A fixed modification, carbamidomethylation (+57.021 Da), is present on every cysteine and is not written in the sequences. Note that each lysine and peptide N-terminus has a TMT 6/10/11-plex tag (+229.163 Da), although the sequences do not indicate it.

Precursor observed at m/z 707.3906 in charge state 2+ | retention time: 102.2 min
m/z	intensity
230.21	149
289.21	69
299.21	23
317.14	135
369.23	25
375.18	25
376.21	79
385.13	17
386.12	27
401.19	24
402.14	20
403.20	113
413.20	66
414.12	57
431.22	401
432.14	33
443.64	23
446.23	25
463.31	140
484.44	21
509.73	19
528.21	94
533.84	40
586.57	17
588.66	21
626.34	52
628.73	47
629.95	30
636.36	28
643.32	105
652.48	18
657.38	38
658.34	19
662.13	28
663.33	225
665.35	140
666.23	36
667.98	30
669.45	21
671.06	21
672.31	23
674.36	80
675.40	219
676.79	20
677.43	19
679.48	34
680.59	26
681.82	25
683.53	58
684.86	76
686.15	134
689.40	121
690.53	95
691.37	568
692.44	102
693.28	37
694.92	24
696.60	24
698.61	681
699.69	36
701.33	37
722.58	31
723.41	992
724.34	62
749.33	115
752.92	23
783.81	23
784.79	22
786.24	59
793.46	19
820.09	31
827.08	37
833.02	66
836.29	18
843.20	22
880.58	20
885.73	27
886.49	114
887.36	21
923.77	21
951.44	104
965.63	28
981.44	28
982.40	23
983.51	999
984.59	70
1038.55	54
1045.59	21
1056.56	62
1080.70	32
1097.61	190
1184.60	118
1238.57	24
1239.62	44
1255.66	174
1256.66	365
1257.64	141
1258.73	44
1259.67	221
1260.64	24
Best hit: SNPYPYSK
Certainty: almost certain
Chemical formula: C60[13C]8H102N12[15N]2O18
Monoisotopic mass: 1412.7706 Da
Precursor mass error: -2.8 ppm
Explained intensity: 58%
Bond coverage: 7 of 7
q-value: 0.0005
Neutral mass: 1412.767 Da
Cleavage: one end was not made by the enzyme
Residues the ladder does not order: none
Marked peaks: 289.21 is a1, 317.14 is b1, 376.21 is y1, 403.20 is a2, 413.20 is b2-H2O, 431.22 is b2, 432.14 is b2 isotope, 446.23 is y2-NH3, 463.31 is y2, 528.21 is b3, 626.34 is y3, 663.33 is a4, 674.36 is b4-NH3, 691.37 is b4, 692.44 is b4 isotope, 698.61 is precursor-H2O 2+, 723.41 is y4, 724.34 is y4 isotope, 886.49 is y5, 887.36 is y5 isotope, 951.44 is b6, 983.51 is y6, 984.59 is y6 isotope, 1038.55 is b7, 1097.61 is y7

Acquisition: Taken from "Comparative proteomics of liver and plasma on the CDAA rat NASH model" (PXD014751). The analysed material came from Rattus norvegicus. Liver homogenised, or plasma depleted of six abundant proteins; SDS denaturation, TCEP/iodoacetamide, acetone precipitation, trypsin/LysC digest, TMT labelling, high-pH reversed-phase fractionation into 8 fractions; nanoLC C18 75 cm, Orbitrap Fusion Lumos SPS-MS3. Sample conditions: strain: Han Wistar (RjHan:WI); time: 12 weeks on diet; diet: CDAA and CSAA animals mixed in one TMT plex. Proteolysis: trypsin. Fragmentation: CID; instrument: Orbitrap Fusion Lumos. Expect fragment mass errors of up to 0.5 m/z.